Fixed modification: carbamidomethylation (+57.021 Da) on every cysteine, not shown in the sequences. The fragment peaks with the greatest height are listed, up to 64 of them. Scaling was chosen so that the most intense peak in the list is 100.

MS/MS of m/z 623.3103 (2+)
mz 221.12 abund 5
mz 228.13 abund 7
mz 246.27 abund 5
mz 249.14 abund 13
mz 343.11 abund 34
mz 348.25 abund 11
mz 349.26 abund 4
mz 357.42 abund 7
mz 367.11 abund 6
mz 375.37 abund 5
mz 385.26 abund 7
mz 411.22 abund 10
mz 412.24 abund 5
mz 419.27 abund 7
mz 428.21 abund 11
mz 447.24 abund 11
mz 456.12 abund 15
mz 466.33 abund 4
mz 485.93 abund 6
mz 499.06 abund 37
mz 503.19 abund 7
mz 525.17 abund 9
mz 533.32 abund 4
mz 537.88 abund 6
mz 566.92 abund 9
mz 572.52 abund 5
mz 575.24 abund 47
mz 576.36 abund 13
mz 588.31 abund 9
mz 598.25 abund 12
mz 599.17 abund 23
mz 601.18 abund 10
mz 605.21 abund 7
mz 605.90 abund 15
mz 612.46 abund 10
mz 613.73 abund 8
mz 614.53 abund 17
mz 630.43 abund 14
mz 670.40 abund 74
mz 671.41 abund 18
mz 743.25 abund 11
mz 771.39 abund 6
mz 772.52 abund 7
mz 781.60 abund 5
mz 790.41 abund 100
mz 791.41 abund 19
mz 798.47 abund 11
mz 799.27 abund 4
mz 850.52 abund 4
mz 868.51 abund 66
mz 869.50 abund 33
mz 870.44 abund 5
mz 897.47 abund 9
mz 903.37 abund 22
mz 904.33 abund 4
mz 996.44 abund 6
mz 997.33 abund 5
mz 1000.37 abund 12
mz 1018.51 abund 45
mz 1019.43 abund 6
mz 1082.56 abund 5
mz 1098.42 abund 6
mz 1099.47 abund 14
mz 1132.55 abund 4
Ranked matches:
1. INDLCPGTEVK | 99%
Mods: only the fixed ones
Elemental formula: C52H88N14O19S
Monoisotopic mass: 1244.6071 Da
Mass error: -0.8 ppm
Bonds covered: 9 of 10
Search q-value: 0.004
Precursor neutral mass: 1244.606 Da
Residues whose order the peaks leave open: G7-T8
Ion assignments: 246.27 = y2 | 343.11 = b3 | 375.37 = y3 | 428.21 = a4 | 456.12 = b4 | 533.32 = y5 | 566.92 = y10++ | 598.25 = b5-H2O | 599.17 = b5-NH3 | 614.53 = precursor-H2O++ | 630.43 = y6 | 790.41 = y7 | 791.41 = y7 13C | 903.37 = y8 | 904.33 = y8 13C | 1000.37 = b9 | 1018.51 = y9 | 1019.43 = y9 13C | 1082.56 = b10-NH3 | 1099.47 = b10 | 1132.55 = y10

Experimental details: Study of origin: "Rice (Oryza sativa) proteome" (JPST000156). Species of origin: Oryza sativa. Tryptic digests of cultured rice cell proteins, optionally fractionated by SCX or IEF; nanoLC-MS/MS on an LTQ Orbitrap hybrid ion trap-orbitrap. Recorded for this sample: material: undifferentiated cultured cells; extract: tryptic digest. Digest: trypsin. The instrument in this experiment was LTQ Orbitrap. Fragment tolerance: 0.5 m/z.